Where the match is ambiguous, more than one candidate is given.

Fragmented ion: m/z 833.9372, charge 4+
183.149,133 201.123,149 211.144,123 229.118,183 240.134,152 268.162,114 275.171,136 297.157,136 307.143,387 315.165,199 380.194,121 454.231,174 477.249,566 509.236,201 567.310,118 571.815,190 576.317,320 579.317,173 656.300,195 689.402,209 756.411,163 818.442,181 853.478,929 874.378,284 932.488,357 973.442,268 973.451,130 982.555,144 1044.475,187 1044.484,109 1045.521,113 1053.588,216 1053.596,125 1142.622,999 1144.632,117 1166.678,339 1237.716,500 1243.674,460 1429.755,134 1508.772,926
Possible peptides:
1. LDVENSSEVAVSVLNSLFSVTPLNELVGIC(+57.02)K 0.90
PTMs: carbamidomethylation on C30
Molecular formula: C146H242N36O50S
Monoisotopic mass: 3331.7221 Da
Error: -0.7 ppm
Bonds covered: 12 of 30
Measured neutral mass: 3331.720 Da
Stretches of unproven order: L1-D2, V3-E8, V11-V20, P22-L23, G28-I29, C30-K31
What each peak is:
183.149,133 [PL-CO internal] 201.123,149 [a2] 211.144,123 [PL internal] 229.118,183 [b2] 240.134,152 [unassigned] 268.162,114 [unassigned] 275.171,136 [unassigned] 297.157,136 [LNS-H2O internal] 307.143,387 [y2] 315.165,199 [LNS internal] 380.194,121 [unassigned] 454.231,174 [PLNE internal] 477.249,566 [y4] 509.236,201 [unassigned] 567.310,118 [PLNEL internal] 571.815,190 [y10++] 576.317,320 [y5] 579.317,173 [unassigned] 656.300,195 [unassigned] 689.402,209 [y6] 756.411,163 [unassigned] 818.442,181 [y7] 853.478,929 [unassigned] 874.378,284 [b8] 932.488,357 [y8] 973.442,268 [unassigned] 973.451,130 [b9] 982.555,144 [unassigned] 1044.475,187 [unassigned] 1044.484,109 [b10] 1045.521,113 [unassigned] 1053.588,216 [unassigned] 1053.596,125 [unassigned] 1142.622,999 [y10] 1144.632,117 [unassigned] 1166.678,339 [unassigned] 1237.716,500 [unassigned] 1243.674,460 [y11] 1429.755,134 [unassigned] 1508.772,926 [unassigned]

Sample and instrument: Origin (species): Cricetulus griseus. The study asks why mutant Chinese hamster ovary cells (CHO-MG) take up less polyamine and resist the polyamine synthesis inhibitor MGBG. Label-free membrane proteomics compared four biological replicates each of wild-type CHO and CHO-MG cells, alongside genome sequencing and knockdown or complementation of ATP13A3. The sample: strain: CHO cells; material: cells; extract: membrane fraction. Enzyme used for proteolysis: trypsin. Acquisition instrument: Q Exactive HF. Fragments with a clear isotope pattern were recalculated as singly charged ions.